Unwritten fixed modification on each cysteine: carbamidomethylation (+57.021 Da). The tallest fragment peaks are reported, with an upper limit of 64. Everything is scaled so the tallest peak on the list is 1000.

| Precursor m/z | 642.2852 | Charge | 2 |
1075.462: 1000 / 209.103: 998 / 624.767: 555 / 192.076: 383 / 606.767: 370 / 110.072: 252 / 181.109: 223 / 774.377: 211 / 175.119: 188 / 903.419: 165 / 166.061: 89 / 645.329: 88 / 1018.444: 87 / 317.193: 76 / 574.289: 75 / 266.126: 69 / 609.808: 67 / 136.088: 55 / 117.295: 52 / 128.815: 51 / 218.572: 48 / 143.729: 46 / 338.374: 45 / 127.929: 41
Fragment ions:
y1 +R 175.119
y3 +AA 317.193
y6 +AGE 574.289
y7 +A 645.329
y8 +E 774.377
y9 +E 903.419
y10 +D 1018.444
y11 +G 1075.462
y12(2+) +H 606.767
b2 +AH 209.103
b3 +G 266.126
a2 181.109
immonium H 110.072
What it could be: {"AHGDEEAAGEAAR": "99%"}
Mods: none
Calculated mass: 1282.5538 Da
Precursor error: +1.6 ppm
Matched intensity: 73%
Bond coverage: 9 of 12
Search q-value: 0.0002
Protein's organism: Homo sapiens
Precursor neutral mass: 1282.556 Da

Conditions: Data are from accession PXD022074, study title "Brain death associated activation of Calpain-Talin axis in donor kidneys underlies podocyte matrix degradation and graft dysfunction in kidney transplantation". The biological source of the sample is Homo sapiens. Recorded for this sample: run type: fraction series; material: kidney cortex biopsy, pooled; fraction: gel slice 08. The protease here was trypsin. Spectra from Q Exactive HF.